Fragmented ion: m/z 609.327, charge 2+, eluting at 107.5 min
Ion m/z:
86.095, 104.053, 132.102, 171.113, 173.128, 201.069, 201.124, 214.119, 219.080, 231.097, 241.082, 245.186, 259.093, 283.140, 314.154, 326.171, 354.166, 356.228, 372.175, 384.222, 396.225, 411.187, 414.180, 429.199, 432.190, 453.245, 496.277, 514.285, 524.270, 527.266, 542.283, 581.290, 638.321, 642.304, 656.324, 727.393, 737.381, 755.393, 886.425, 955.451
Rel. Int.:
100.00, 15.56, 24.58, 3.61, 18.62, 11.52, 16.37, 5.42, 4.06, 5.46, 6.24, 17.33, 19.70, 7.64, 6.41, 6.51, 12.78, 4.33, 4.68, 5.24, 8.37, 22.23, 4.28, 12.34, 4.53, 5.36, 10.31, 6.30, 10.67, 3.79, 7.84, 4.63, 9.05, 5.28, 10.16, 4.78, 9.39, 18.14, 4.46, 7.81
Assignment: EEIGIGGVMSLL
How sure: almost certain
Could also be: none
Molecular formula: C53H92N12O18S
Bonds covered: 9 of 11
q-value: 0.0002
Protein match: ATP citrate synthase (acl1, A0A8S8ZNB4)
Position in protein: 425-436
Peptide ends: one end was not made by the enzyme
Order not fixed by the main ion series: none
Marked peaks:
86.095 L/I immonium
104.053 M immonium
132.102 y1
171.113 internal IG
173.128 internal SL-CO
201.069 internal MS-H2O
201.124 internal SL
214.119 internal GGV
219.080 internal MS
231.097 a2
241.082 b2-H2O
245.186 y2
259.093 b2
354.166 b3-H2O
372.175 b3
411.187 b4-H2O
429.199 b4
514.285 a5
524.270 b5-H2O
542.283 b5
581.290 b6-H2O
656.324 b7
727.393 a8
737.381 b8-H2O
755.393 b8
886.425 b9
955.451 b10-H2O

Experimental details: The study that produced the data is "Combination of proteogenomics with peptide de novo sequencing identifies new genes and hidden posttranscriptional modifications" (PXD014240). The analysed material came from Sordaria macrospora. Recorded for this sample: strain: R19027 (wild type); genotype: wild type; genome: PRJNA391581; material: mycelium; time: 7 days; medium: BMM liquid medium; method: trypsin digestion, pH 8. Peptides were produced with trypsin as the protease.